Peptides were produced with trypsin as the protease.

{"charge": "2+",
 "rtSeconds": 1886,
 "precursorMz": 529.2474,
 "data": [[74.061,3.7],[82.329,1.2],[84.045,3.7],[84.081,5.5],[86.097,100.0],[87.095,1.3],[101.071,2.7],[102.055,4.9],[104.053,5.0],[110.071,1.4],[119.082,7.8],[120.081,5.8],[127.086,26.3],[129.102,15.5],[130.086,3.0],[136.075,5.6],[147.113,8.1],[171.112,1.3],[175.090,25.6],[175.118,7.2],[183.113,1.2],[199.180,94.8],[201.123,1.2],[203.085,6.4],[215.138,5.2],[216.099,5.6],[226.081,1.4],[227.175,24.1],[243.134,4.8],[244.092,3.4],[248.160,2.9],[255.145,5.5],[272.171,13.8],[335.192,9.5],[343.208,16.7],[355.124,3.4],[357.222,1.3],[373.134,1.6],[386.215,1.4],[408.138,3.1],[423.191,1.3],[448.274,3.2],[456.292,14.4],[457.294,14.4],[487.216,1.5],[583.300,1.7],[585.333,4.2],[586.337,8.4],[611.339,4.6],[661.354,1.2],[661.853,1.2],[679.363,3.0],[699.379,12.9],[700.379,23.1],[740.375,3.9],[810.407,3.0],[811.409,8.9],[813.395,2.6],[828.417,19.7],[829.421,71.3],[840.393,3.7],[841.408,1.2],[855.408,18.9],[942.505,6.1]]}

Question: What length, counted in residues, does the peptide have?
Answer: It has 9 residues.

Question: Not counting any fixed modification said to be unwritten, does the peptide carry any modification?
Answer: No.

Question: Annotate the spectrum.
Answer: 147.11 [y1 +K], 248.16 [y2 +T], 335.19 [y3 +S], 448.27 [y4 +L], 611.34 [y5 +Y], 740.38 [y6 +E], 855.41 [y7 +D], 203.09 [b2 +AM], 129.10 [y1-H2O], 130.09 [y1-NH3], 175.09 [a2], 408.14 [int(DEY)], 74.06 [imm. T], 84.05 [imm. E-H2O], 84.08 [imm. K-NH3], 86.10 [imm. L/I], 102.06 [imm. E], 104.05 [imm. M], 136.08 [imm. Y]

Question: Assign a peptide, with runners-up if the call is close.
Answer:
  AMDEYLSTK - 0.99
Likely co-fragmented peptide: LIENEIAPR, 2+, precursor 527.80. Ions: 175.12 [y1], 227.18 [b2], 272.17 [y2], 343.21 [y3], 456.29 [y4], 585.33 [y5], 699.38 [y6], 828.42 [y7]